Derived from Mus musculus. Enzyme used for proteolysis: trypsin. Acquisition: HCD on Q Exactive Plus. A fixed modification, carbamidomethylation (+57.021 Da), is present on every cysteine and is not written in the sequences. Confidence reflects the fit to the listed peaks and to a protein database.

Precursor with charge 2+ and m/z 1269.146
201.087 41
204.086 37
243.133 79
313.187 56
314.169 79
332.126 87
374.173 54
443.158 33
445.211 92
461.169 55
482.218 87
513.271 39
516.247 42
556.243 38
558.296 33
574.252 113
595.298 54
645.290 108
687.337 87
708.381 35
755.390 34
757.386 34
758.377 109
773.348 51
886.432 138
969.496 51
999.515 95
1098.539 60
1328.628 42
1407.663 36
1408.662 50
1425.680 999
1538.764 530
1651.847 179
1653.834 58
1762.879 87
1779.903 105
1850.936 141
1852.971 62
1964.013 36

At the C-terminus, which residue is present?
Arginine, written R.

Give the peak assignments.
482.218 (y3); 595.298 (y4); 708.381 (y5); 969.496 (y7); 1098.539 (y8); 1328.628 (y10); 1425.680 (y11); 1538.764 (y12); 1651.847 (y13); 1779.903 (y14); 1850.936 (y15); 1964.013 (y16); 243.133 (b2); 374.173 (b3); 445.211 (b4); 574.252 (b5); 687.337 (b6); 758.377 (b7); 886.432 (b8); 999.515 (b9); 1407.663 (y11-H2O); 1408.662 (y11-NH3); 1762.879 (y14-NH3); 556.243 (b5-H2O); 201.087 (int. AE); 313.187 (int. LAQ); 314.169 (int. AEL); 332.126 (int. EMA); 461.169 (int. EMAE)

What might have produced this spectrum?
IEMAELAQILPTEENFLLCFR - high